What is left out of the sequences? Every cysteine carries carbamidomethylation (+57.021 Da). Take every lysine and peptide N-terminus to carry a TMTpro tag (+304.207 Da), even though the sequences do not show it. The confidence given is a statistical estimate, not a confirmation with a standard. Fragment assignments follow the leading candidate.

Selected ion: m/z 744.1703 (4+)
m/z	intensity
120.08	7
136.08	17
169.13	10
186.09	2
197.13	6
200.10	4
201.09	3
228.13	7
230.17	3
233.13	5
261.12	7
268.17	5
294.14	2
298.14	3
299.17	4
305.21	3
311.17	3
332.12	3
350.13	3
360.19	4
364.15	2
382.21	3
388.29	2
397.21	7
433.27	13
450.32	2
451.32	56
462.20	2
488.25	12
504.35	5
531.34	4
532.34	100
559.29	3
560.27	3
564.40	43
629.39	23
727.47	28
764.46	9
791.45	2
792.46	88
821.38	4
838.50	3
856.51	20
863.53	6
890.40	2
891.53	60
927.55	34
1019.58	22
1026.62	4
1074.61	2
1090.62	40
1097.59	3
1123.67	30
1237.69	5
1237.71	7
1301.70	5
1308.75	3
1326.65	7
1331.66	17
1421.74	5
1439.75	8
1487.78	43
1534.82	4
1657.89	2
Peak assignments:
120.08 → imm(F)
136.08 → imm(Y)
169.13 → internal-VP-CO
186.09 → internal-AN
197.13 → internal-VP
200.10 → internal-QA
201.09 → internal-AE
228.13 → internal-VQ
233.13 → internal-PY-CO
261.12 → internal-PY
268.17 → internal-AVP
299.17 → internal-VQA
305.21 → tag ion
311.17 → internal-NPV
332.12 → internal-FDS-H2O
350.13 → internal-FDS
360.19 → internal-VPY
364.15 → internal-AEY
382.21 → internal-ANPV
397.21 → internal-PVAE
433.27 → b_2
451.32 → y_1
462.20 → internal-QAFD
488.25 → internal-PYVQ
504.35 → a_3
532.34 → b_3
559.29 → internal-PYVQA
564.40 → y_2
629.39 → b_4
727.47 → y_3
764.46 → a_5
792.46 → b_5
838.50 → y_4-H2O
856.51 → y_4
863.53 → a_6
891.53 → b_6
927.55 → y_5
1019.58 → b_7
1026.62 → y_6
1090.62 → b_8
1123.67 → y_7
1237.69 → b_9
1237.71 → y_8
1308.75 → y_9
1421.74 → b_11-H2O
1439.75 → b_11
1534.82 → b_12-H2O
ID: GAVPYVQAFDSLLANPVAEYLK, very high
Chemical formula: C127[13C]14H219N27[15N]4O38; Calculated monoisotopic mass: 2972.6508 Da; Matched intensity: 87%; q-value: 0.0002; Order not fixed by the main ion series: G1-A2, D10-S11

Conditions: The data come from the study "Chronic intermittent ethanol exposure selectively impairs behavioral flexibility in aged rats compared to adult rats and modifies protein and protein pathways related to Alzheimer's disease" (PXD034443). This sample is of Rattus norvegicus origin. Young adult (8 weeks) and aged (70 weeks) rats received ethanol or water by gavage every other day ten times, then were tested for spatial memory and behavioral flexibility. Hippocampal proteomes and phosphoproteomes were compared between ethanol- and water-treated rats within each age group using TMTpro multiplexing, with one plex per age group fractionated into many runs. Experimental condition: material: hippocampus; time: young adult (8 weeks old at start); tmt mix: ethanol gavage and water gavage rats; fraction: 14. Digested with trypsin. Data acquired on Q Exactive HF.